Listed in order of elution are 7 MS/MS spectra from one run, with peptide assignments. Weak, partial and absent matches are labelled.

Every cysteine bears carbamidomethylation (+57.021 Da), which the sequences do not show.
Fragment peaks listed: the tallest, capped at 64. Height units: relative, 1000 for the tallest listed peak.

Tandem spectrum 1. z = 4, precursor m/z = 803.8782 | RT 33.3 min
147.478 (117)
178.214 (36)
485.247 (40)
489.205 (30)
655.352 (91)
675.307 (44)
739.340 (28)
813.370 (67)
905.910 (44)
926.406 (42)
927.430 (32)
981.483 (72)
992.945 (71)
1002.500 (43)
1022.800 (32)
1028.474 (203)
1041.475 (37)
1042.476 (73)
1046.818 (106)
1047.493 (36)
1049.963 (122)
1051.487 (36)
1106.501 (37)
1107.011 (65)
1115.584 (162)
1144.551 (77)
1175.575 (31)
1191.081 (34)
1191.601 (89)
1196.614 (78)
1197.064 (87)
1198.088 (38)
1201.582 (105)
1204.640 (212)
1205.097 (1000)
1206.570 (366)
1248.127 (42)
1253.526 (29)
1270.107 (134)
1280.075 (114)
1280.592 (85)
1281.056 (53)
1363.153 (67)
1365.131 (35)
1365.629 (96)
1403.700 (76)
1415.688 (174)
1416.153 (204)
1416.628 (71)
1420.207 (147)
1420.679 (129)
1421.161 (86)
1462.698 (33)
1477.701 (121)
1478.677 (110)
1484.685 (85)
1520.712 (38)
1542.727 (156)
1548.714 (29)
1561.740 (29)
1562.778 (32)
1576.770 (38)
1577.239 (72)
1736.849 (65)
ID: QTHTAVYPSLNSSSVFQPNPDNHSVNDEK (prob. 0.99)
Monoisotopic mass: 3211.4806 Da; Share of listed intensity explained: 33%; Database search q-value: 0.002; Stretches of unproven order: Q1-T4, A5-V6, Y7-S9, S14-F16, Q17-P18, N19-D21, S24-V25, N26-D27
Explained peaks:
147.478 (117) unknown
178.214 (36) unknown
485.247 (40) c4
489.205 (30) z4
655.352 (91) c6
675.307 (44) z6
739.340 (28) unknown
813.370 (67) z7+H
905.910 (44) z16^2
926.406 (42) z8
927.430 (32) unknown
981.483 (72) c18^2
992.945 (71) z18^2
1002.500 (43) c9
1022.800 (32) unknown
1028.474 (203) c28^3
1041.475 (37) unknown
1042.476 (73) unknown
1046.818 (106) unknown
1047.493 (36) unknown
1049.963 (122) z19^2
1051.487 (36) unknown
1106.501 (37) z20^2
1107.011 (65) z20^2 iso1
1115.584 (162) c10
1144.551 (77) c21^2
1175.575 (31) unknown
1191.081 (34) unknown
1191.601 (89) unknown
1196.614 (78) unknown
1197.064 (87) unknown
1198.088 (38) unknown
1201.582 (105) c22^2
1204.640 (212) unknown
1205.097 (1000) unknown
1206.570 (366) unknown
1248.127 (42) unknown
1253.526 (29) unknown
1270.107 (134) c23^2
1280.075 (114) z23^2
1280.592 (85) unknown
1281.056 (53) unknown
1363.153 (67) c25^2
1365.131 (35) z25^2
1365.629 (96) z25^2 iso1
1403.700 (76) c13
1415.688 (174) unknown
1416.153 (204) unknown
1416.628 (71) unknown
1420.207 (147) unknown
1420.679 (129) unknown
1421.161 (86) unknown
1462.698 (33) unknown
1477.701 (121) c27^2
1478.677 (110) unknown
1484.685 (85) unknown
1520.712 (38) unknown
1542.727 (156) unknown
1548.714 (29) unknown
1561.740 (29) unknown
1562.778 (32) unknown
1576.770 (38) unknown
1577.239 (72) unknown
1736.849 (65) c16

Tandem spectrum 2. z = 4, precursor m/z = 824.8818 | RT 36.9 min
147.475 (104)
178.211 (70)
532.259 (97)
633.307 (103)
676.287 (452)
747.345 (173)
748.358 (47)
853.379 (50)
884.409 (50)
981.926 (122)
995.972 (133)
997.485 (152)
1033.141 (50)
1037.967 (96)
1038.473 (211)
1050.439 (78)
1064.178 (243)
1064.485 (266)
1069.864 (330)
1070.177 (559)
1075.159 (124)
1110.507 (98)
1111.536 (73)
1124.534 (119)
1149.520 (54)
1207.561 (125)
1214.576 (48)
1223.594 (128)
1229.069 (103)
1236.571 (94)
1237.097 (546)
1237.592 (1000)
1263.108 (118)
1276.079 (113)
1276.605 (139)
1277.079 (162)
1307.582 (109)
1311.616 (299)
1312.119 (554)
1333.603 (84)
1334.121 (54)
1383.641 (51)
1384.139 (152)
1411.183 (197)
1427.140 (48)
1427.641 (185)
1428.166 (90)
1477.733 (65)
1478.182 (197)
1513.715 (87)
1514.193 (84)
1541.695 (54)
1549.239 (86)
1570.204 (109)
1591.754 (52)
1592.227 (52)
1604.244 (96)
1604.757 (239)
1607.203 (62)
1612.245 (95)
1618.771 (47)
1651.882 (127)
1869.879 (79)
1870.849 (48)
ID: SPWCQNPYVSAHPYCPLIEPHNTSTAGGR (prob. 0.99)
Monoisotopic mass: 3295.4928 Da; Share of listed intensity explained: 38%; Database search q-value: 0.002; Stretches of unproven order: S1-Q5, N6-Y8, H12-P13, Y14-L17, E19-P20, T25-G28
Explained peaks:
147.475 (104) unknown
178.211 (70) unknown
532.259 (97) z6
633.307 (103) z7
676.287 (452) c5
747.345 (173) z8
748.358 (47) z8+H
853.379 (50) unknown
884.409 (50) z9
981.926 (122) unknown
995.972 (133) z18^2
997.485 (152) y10
1033.141 (50) unknown
1037.967 (96) c17^2
1038.473 (211) c17^2 iso1
1050.439 (78) c8
1064.178 (243) unknown
1064.485 (266) unknown
1069.864 (330) unknown
1070.177 (559) unknown
1075.159 (124) unknown
1110.507 (98) z11
1111.536 (73) unknown
1124.534 (119) z21^2
1149.520 (54) c9
1207.561 (125) c20^2
1214.576 (48) unknown
1223.594 (128) z12
1229.069 (103) unknown
1236.571 (94) c10
1237.097 (546) unknown
1237.592 (1000) unknown
1263.108 (118) unknown
1276.079 (113) c21^2
1276.605 (139) unknown
1277.079 (162) unknown
1307.582 (109) c11
1311.616 (299) z24^2
1312.119 (554) z24^2 iso1
1333.603 (84) unknown
1334.121 (54) unknown
1383.641 (51) c23^2
1384.139 (152) c23^2 iso1
1411.183 (197) unknown
1427.140 (48) c24^2
1427.641 (185) unknown
1428.166 (90) unknown
1477.733 (65) unknown
1478.182 (197) unknown
1513.715 (87) unknown
1514.193 (84) unknown
1541.695 (54) c13
1549.239 (86) unknown
1570.204 (109) c28^2
1591.754 (52) unknown
1592.227 (52) unknown
1604.244 (96) unknown
1604.757 (239) unknown
1607.203 (62) unknown
1612.245 (95) unknown
1618.771 (47) unknown
1651.882 (127) unknown
1869.879 (79) y17
1870.849 (48) unknown

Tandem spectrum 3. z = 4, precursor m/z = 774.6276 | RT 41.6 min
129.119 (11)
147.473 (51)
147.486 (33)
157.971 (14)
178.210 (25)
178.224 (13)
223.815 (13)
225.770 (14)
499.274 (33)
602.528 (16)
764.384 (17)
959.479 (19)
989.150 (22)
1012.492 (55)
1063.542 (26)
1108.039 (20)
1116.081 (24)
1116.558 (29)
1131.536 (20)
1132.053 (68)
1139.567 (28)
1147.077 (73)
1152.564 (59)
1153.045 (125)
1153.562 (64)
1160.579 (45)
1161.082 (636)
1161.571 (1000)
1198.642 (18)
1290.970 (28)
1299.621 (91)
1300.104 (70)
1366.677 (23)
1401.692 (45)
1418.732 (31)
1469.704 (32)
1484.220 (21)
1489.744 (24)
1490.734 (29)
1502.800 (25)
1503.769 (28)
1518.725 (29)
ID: NYAFTMHYPAATLAGAQSHGSIFSGTAAPR (prob. 0.60)
Explained peaks:
129.119 (11) unknown
147.473 (51) unknown
147.486 (33) unknown
157.971 (14) unknown
178.210 (25) unknown
178.224 (13) unknown
223.815 (13) unknown
225.770 (14) unknown
499.274 (33) z5
602.528 (16) unknown
764.384 (17) z16^2
959.479 (19) unknown
989.150 (22) z29^3
1012.492 (55) unknown
1063.542 (26) unknown
1108.039 (20) unknown
1116.081 (24) unknown
1116.558 (29) unknown
1131.536 (20) unknown
1132.053 (68) unknown
1139.567 (28) unknown
1147.077 (73) unknown
1152.564 (59) unknown
1153.045 (125) unknown
1153.562 (64) unknown
1160.579 (45) unknown
1161.082 (636) unknown
1161.571 (1000) unknown
1198.642 (18) unknown
1290.970 (28) unknown
1299.621 (91) c25^2
1300.104 (70) unknown
1366.677 (23) unknown
1401.692 (45) z28^2
1418.732 (31) unknown
1469.704 (32) c29^2
1484.220 (21) unknown
1489.744 (24) unknown
1490.734 (29) unknown
1502.800 (25) unknown
1503.769 (28) unknown
1518.725 (29) unknown

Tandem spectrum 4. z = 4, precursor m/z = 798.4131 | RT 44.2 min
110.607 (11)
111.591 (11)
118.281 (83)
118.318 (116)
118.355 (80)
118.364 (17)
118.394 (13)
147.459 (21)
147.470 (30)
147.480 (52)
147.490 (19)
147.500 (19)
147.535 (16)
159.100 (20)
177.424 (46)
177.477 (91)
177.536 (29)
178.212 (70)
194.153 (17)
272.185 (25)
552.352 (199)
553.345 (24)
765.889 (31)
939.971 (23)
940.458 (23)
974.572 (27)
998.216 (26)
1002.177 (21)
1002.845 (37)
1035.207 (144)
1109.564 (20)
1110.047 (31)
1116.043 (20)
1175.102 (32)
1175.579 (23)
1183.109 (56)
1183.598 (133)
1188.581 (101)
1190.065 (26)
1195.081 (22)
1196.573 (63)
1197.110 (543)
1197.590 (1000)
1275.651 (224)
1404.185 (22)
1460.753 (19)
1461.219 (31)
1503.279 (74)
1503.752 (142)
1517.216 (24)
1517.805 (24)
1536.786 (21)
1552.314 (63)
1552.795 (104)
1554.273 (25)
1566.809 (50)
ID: AVASTFIPGLNPQNPHYIPGYTGHCPLLR (prob. 0.90)
Monoisotopic mass: 3189.6182 Da; Share of listed intensity explained: 15%; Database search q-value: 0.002; Stretches of unproven order: A3-L10, N11-Q13, N14-H16, Y17-H24, C25-P26
Explained peaks:
110.607 (11) unknown
111.591 (11) unknown
118.281 (83) unknown
118.318 (116) unknown
118.355 (80) unknown
118.364 (17) unknown
118.394 (13) unknown
147.459 (21) unknown
147.470 (30) unknown
147.480 (52) unknown
147.490 (19) unknown
147.500 (19) unknown
147.535 (16) unknown
159.100 (20) z1
177.424 (46) unknown
177.477 (91) unknown
177.536 (29) unknown
178.212 (70) unknown
194.153 (17) unknown
272.185 (25) z2
552.352 (199) unknown
553.345 (24) unknown
765.889 (31) z13^2
939.971 (23) z16^2
940.458 (23) unknown
974.572 (27) c10
998.216 (26) unknown
1002.177 (21) z27^3
1002.845 (37) unknown
1035.207 (144) z28^3
1109.564 (20) unknown
1110.047 (31) unknown
1116.043 (20) unknown
1175.102 (32) unknown
1175.579 (23) unknown
1183.109 (56) unknown
1183.598 (133) unknown
1188.581 (101) unknown
1190.065 (26) unknown
1195.081 (22) unknown
1196.573 (63) unknown
1197.110 (543) unknown
1197.590 (1000) unknown
1275.651 (224) c24^2
1404.185 (22) c26^2
1460.753 (19) c27^2
1461.219 (31) unknown
1503.279 (74) unknown
1503.752 (142) unknown
1517.216 (24) unknown
1517.805 (24) unknown
1536.786 (21) unknown
1552.314 (63) z28^2
1552.795 (104) unknown
1554.273 (25) unknown
1566.809 (50) unknown

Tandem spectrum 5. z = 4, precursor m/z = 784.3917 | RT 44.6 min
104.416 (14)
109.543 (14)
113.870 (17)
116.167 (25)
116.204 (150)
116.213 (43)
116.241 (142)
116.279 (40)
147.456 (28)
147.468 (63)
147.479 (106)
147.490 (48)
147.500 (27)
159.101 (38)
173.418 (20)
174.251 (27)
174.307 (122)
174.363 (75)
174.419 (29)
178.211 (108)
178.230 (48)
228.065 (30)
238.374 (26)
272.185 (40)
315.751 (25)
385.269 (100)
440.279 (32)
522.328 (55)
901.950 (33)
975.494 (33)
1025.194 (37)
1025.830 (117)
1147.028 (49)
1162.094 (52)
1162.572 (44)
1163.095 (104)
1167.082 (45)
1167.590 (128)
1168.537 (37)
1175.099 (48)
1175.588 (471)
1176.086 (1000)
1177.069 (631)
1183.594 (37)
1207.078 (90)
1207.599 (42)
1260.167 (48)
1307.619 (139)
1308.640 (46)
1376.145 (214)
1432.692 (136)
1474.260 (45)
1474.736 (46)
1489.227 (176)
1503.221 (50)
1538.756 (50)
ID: DGDSPESPILGTFTGAEVPSHLTSNSHILR (prob. 0.60)
Explained peaks:
104.416 (14) unknown
109.543 (14) unknown
113.870 (17) unknown
116.167 (25) unknown
116.204 (150) unknown
116.213 (43) unknown
116.241 (142) unknown
116.279 (40) unknown
147.456 (28) unknown
147.468 (63) unknown
147.479 (106) unknown
147.490 (48) unknown
147.500 (27) unknown
159.101 (38) z1
173.418 (20) unknown
174.251 (27) unknown
174.307 (122) unknown
174.363 (75) unknown
174.419 (29) unknown
178.211 (108) unknown
178.230 (48) unknown
228.065 (30) unknown
238.374 (26) unknown
272.185 (40) z2
315.751 (25) unknown
385.269 (100) z3
440.279 (32) unknown
522.328 (55) z4
901.950 (33) unknown
975.494 (33) z18^2
1025.194 (37) unknown
1025.830 (117) unknown
1147.028 (49) unknown
1162.094 (52) unknown
1162.572 (44) unknown
1163.095 (104) unknown
1167.082 (45) unknown
1167.590 (128) unknown
1168.537 (37) unknown
1175.099 (48) unknown
1175.588 (471) unknown
1176.086 (1000) unknown
1177.069 (631) unknown
1183.594 (37) unknown
1207.078 (90) c24^2
1207.599 (42) unknown
1260.167 (48) unknown
1307.619 (139) c26^2
1308.640 (46) unknown
1376.145 (214) c27^2
1432.692 (136) c28^2
1474.260 (45) unknown
1474.736 (46) unknown
1489.227 (176) c29^2
1503.221 (50) unknown
1538.756 (50) unknown

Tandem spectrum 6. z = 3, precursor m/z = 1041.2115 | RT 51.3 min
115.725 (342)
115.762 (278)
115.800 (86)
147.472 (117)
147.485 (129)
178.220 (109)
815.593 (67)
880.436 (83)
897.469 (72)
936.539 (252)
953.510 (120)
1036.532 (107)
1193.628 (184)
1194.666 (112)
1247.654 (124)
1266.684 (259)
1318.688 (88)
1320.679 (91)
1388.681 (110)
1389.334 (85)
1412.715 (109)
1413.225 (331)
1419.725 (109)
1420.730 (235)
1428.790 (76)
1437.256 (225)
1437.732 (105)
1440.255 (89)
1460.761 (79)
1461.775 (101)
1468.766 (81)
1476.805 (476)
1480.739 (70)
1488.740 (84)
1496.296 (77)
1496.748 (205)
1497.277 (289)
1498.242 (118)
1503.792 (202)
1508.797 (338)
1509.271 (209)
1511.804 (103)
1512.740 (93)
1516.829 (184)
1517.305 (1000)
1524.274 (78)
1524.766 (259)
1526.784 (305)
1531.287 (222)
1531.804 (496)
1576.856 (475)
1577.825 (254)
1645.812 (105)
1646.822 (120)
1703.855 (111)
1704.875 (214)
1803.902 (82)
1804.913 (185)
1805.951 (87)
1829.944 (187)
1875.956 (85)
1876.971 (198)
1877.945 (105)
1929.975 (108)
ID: HLQLCLDVGPPATQDPLGEQQPILWAPK (prob. 0.90)
Monoisotopic mass: 3120.6066 Da; Share of listed intensity explained: 27%; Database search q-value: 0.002; Stretches of unproven order: H1-D7, V8-P11, Q14-D15, L17-G18, E19-Q20, Q21-W25, A26-P27
Explained peaks:
115.725 (342) unknown
115.762 (278) unknown
115.800 (86) unknown
147.472 (117) unknown
147.485 (129) unknown
178.220 (109) unknown
815.593 (67) unknown
880.436 (83) c16^2
897.469 (72) c7
936.539 (252) z8
953.510 (120) unknown
1036.532 (107) unknown
1193.628 (184) z10
1194.666 (112) unknown
1247.654 (124) c11
1266.684 (259) unknown
1318.688 (88) c12
1320.679 (91) unknown
1388.681 (110) unknown
1389.334 (85) unknown
1412.715 (109) c25^2
1413.225 (331) c25^2 iso1
1419.725 (109) c13
1420.730 (235) unknown
1428.790 (76) unknown
1437.256 (225) unknown
1437.732 (105) unknown
1440.255 (89) unknown
1460.761 (79) z13
1461.775 (101) z13 iso1
1468.766 (81) unknown
1476.805 (476) y13
1480.739 (70) unknown
1488.740 (84) unknown
1496.296 (77) unknown
1496.748 (205) c27^2
1497.277 (289) unknown
1498.242 (118) unknown
1503.792 (202) unknown
1508.797 (338) unknown
1509.271 (209) unknown
1511.804 (103) unknown
1512.740 (93) unknown
1516.829 (184) unknown
1517.305 (1000) unknown
1524.274 (78) unknown
1524.766 (259) unknown
1526.784 (305) unknown
1531.287 (222) unknown
1531.804 (496) unknown
1576.856 (475) unknown
1577.825 (254) unknown
1645.812 (105) unknown
1646.822 (120) unknown
1703.855 (111) z15
1704.875 (214) z15+H
1803.902 (82) unknown
1804.913 (185) z16
1805.951 (87) unknown
1829.944 (187) unknown
1875.956 (85) z17
1876.971 (198) z17+H
1877.945 (105) unknown
1929.975 (108) c18

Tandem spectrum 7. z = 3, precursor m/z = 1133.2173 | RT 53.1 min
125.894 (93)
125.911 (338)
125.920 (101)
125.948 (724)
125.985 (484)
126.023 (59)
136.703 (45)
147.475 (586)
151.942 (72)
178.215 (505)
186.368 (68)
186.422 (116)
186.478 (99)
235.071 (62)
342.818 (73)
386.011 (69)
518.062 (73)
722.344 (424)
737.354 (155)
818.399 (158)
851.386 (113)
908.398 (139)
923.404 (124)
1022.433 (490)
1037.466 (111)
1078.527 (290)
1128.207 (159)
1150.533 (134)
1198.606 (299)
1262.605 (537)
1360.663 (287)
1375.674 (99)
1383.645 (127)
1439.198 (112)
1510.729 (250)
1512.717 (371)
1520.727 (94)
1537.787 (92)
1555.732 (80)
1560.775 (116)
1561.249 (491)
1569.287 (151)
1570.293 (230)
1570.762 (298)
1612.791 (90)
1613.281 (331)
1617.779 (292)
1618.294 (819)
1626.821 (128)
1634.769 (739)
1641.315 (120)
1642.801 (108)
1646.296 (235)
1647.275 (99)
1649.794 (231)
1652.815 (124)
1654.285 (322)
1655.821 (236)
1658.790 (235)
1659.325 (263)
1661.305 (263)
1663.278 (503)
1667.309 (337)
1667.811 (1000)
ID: M(ox)LPYPSALGDQYWEEILLPKNGENVETM(ox)K (prob. 0.90)
Monoisotopic mass: 3396.6258 Da; Share of listed intensity explained: 31%; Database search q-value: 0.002; Stretches of unproven order: L2-P3, Y4-S6, A7-D10, Q11-W13, E14-E26
Explained peaks:
125.894 (93) unknown
125.911 (338) unknown
125.920 (101) unknown
125.948 (724) unknown
125.985 (484) unknown
126.023 (59) unknown
136.703 (45) unknown
147.475 (586) unknown
151.942 (72) unknown
178.215 (505) unknown
186.368 (68) unknown
186.422 (116) unknown
186.478 (99) unknown
235.071 (62) unknown
342.818 (73) unknown
386.011 (69) unknown
518.062 (73) unknown
722.344 (424) c6
737.354 (155) unknown
818.399 (158) unknown
851.386 (113) unknown
908.398 (139) z8+H
923.404 (124) y8
1022.433 (490) z9+H
1037.466 (111) unknown
1078.527 (290) c10
1128.207 (159) unknown
1150.533 (134) z10+H
1198.606 (299) unknown
1262.605 (537) unknown
1360.663 (287) z12+H
1375.674 (99) y12
1383.645 (127) unknown
1439.198 (112) unknown
1510.729 (250) c26^2
1512.717 (371) z26^2
1520.727 (94) unknown
1537.787 (92) unknown
1555.732 (80) c13
1560.775 (116) unknown
1561.249 (491) c27^2
1569.287 (151) unknown
1570.293 (230) unknown
1570.762 (298) unknown
1612.791 (90) unknown
1613.281 (331) unknown
1617.779 (292) z28^2
1618.294 (819) z28^2 iso1
1626.821 (128) unknown
1634.769 (739) c28^2
1641.315 (120) unknown
1642.801 (108) unknown
1646.296 (235) unknown
1647.275 (99) unknown
1649.794 (231) unknown
1652.815 (124) unknown
1654.285 (322) unknown
1655.821 (236) unknown
1658.790 (235) unknown
1659.325 (263) unknown
1661.305 (263) unknown
1663.278 (503) unknown
1667.309 (337) unknown
1667.811 (1000) unknown

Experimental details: The sample: run type: standard; material: synthetic tryptic peptide pool. Precursors were fragmented using ETD; instrument: Orbitrap Fusion ETD. Origin: chemical peptide synthesis.